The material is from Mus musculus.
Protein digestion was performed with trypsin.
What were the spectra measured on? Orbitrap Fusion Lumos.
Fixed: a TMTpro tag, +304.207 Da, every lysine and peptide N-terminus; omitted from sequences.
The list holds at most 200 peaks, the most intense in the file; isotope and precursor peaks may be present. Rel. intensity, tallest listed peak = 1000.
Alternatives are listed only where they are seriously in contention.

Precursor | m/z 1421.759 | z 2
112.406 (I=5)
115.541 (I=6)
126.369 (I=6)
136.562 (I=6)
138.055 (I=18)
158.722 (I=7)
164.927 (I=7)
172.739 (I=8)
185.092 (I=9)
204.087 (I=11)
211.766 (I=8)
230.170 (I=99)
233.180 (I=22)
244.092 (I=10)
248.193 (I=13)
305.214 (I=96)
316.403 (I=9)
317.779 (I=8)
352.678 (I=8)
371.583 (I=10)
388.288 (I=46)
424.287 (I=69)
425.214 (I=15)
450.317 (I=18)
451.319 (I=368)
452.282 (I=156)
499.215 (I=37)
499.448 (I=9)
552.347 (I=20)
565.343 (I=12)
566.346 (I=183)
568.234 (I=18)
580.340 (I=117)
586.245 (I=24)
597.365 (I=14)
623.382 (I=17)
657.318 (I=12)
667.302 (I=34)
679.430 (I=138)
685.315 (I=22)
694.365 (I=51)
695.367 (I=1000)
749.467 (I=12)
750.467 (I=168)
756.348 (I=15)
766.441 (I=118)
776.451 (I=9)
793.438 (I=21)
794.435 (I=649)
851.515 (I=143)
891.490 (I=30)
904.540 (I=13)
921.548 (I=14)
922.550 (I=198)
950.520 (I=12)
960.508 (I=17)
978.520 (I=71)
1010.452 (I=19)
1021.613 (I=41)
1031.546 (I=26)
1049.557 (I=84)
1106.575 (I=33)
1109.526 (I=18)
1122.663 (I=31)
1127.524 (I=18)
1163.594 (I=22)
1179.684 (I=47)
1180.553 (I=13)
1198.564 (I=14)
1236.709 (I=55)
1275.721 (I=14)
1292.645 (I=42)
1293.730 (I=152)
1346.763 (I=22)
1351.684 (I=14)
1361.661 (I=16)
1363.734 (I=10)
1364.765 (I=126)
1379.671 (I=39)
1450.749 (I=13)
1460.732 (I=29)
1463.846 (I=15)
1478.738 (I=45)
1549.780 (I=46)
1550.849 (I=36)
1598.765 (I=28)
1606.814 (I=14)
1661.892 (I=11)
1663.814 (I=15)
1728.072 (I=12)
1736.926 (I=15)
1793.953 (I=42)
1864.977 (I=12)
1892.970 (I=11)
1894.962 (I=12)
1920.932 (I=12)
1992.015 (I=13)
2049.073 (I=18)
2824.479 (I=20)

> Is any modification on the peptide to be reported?
Nope.

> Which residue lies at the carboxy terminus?
That is lysine (K).

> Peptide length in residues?
Residue count: 24.

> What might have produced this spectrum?
FQDVPSAGGESVAGGGTVATALDK (prob. 0.99)

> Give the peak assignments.
185.09 is int. PS, 244.09 is int. QD, 305.21 is tag ion, 424.29 is a(1), 451.32 is y(1), 452.28 is b(1), 499.22 is int. PSAGGE, 552.35 is a(2), 566.35 is y(2), 580.34 is b(2), 679.43 is y(3), 695.37 is b(3), 750.47 is y(4), 766.44 is a(4), 794.44 is b(4), 851.52 is y(5), 891.49 is b(5), 904.54 is y(6)-H2O, 922.55 is y(6), 950.52 is a(6), 960.51 is b(6)-H2O, 978.52 is b(6), 1021.61 is y(7), 1031.55 is b(7)-H2O, 1049.56 is b(7), 1106.58 is b(8), 1122.66 is y(8), 1163.59 is b(9), 1179.68 is y(9), 1236.71 is y(10), 1275.72 is y(11)-H2O, 1292.65 is b(10), 1293.73 is y(11), 1346.76 is y(12)-H2O, 1351.68 is a(11), 1361.66 is b(11)-H2O, 1364.77 is y(12), 1379.67 is b(11), 1450.75 is a(12), 1460.73 is b(12)-H2O, 1463.85 is y(13), 1478.74 is b(12), 1549.78 is b(13), 1606.81 is b(14), 1661.89 is y(15)-H2O, 1663.81 is b(15), 1736.93 is y(16), 1793.95 is y(17), 1864.98 is y(18), 2049.07 is y(20)